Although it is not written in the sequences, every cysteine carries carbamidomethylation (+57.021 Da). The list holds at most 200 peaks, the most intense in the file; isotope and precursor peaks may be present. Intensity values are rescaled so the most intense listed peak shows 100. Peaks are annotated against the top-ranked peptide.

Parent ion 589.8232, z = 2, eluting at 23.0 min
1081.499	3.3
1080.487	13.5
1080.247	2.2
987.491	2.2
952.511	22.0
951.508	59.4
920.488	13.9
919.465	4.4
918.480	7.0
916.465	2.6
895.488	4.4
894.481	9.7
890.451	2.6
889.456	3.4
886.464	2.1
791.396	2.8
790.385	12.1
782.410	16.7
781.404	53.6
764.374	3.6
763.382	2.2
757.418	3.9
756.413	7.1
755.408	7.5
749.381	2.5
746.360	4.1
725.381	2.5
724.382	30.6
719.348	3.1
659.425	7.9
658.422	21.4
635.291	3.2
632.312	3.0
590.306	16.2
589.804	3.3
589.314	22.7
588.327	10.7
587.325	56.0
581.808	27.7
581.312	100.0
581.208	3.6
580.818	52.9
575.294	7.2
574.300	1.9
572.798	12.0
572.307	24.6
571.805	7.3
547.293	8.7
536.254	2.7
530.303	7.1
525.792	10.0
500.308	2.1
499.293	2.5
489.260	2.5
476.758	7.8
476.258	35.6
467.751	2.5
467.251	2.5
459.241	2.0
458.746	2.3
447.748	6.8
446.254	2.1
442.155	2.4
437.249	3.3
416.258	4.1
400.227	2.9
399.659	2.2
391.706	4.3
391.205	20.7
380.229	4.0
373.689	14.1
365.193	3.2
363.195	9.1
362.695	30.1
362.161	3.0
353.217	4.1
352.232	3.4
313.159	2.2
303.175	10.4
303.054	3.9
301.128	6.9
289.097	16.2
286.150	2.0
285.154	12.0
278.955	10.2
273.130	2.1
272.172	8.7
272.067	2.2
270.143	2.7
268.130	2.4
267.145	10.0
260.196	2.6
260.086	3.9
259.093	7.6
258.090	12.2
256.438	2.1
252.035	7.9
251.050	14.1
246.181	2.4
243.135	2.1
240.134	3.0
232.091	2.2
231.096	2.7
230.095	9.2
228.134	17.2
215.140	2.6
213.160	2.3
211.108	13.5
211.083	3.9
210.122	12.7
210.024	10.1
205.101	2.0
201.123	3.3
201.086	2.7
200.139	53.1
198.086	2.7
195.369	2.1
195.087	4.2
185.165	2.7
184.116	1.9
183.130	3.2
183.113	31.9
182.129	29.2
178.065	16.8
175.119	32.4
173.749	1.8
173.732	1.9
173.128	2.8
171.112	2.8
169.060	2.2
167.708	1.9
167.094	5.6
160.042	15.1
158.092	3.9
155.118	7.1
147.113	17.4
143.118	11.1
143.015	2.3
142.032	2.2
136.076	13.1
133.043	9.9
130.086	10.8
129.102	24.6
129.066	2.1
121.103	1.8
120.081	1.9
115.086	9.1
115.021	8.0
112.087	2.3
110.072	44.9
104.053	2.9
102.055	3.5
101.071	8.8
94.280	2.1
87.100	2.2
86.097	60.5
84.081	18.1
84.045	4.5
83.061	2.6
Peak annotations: 84.045 [Imm-Q-NH3]; 86.097 [Imm-L/I]; 87.100 [Imm-L/I 13C]; 101.071 [a1]; 110.072 [Imm-H]; 112.087 [Imm-R-NH3]; 129.066 [internal GA]; 143.118 [internal GL-CO]; 158.092 [y1-NH3]; 167.094 [internal GH-CO]; 171.112 [internal GL]; 175.119 [y1]; 195.087 [internal GH]; 200.139 [a2]; 210.122 [b2-H2O]; 211.108 [b2-NH3]; 228.134 [b2]; 267.145 [b3-H2O]; 268.130 [b3-NH3]; 285.154 [b3]; 286.150 [y3-NH3]; 303.175 [y3]; 362.695 [y7(2+)]; 363.195 [y7(2+) 13C]; 365.193 [internal GLGH]; 380.229 [b4-H2O]; 391.205 [y8(2+)]; 391.706 [y8(2+) 13C]; 416.258 [y4]; 437.249 [b5-H2O]; 447.748 [y9(2+)]; 467.251 [b10(2+)]; 467.751 [b10(2+) 13C]; 476.258 [y10(2+)]; 476.758 [y10(2+) 13C]; 525.792 [y11(2+)]; 530.303 [y5]; 575.294 [b6-NH3]; 580.818 [precursor-H2O(2+)]; 581.312 [precursor-NH3(2+)]; 587.325 [y6]; 588.327 [y6 13C]; 632.312 [b7-NH3]; 724.382 [y7]; 725.381 [y7 13C]; 746.360 [b8-NH3]; 763.382 [b8]; 764.374 [y8-NH3]; 781.404 [y8]; 782.410 [y8 13C]; 894.481 [y9]; 895.488 [y9 13C]; 916.465 [b10-NH3]; 951.508 [y10]; 952.511 [y10 13C]; 987.491 [b11-NH3]
Possible identities:
* QVGLGHGNLGAR, probability 0.99
Modified residues: none
Chemical formula: C49H83N19O15
Calculated mass: 1177.6316 Da
Precursor mass error: +0.2 ppm
Backbone bonds with an ion: 11 of 11
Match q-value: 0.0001

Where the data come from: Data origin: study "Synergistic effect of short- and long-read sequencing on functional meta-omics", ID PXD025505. Sample conditions: organism: human gut metagenome; material: feces; clinical group: healthy; extract: protein fraction from sequential DNA/RNA/protein extraction, in-gel tryptic digest. Enzyme: trypsin. For these measurements the instrument was Q Exactive HF.